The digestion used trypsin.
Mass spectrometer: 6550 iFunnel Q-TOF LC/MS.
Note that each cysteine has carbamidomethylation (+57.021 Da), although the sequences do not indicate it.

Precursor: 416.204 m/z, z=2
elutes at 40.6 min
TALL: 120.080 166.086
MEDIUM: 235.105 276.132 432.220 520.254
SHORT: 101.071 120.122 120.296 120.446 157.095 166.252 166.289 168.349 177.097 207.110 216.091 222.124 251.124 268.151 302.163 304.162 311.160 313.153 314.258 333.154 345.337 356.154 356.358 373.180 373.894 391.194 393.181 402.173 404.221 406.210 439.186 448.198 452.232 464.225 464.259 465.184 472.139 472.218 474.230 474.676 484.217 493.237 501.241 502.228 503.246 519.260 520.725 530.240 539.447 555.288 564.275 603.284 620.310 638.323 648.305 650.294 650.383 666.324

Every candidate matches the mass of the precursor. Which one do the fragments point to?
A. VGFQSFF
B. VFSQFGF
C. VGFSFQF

A, peptide VGFQSFF. Matches among the b and y ions: 7 for A, 2 for B and 5 for C.

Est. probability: 95%
Assigned peaks: immonium Q = 101.07; immonium F = 120.08; b2 = 157.10; y1 = 166.09; internal-SF-28 = 207.11; internal-SF = 235.11; internal-FQ = 276.13; b3 = 304.16; y2 = 313.15; internal-GFQ = 333.15; b4 = 432.22; b5-18 = 501.24; b5-17 = 502.23; b5 = 519.26; a6 = 638.32; b6-18 = 648.31; b6 = 666.32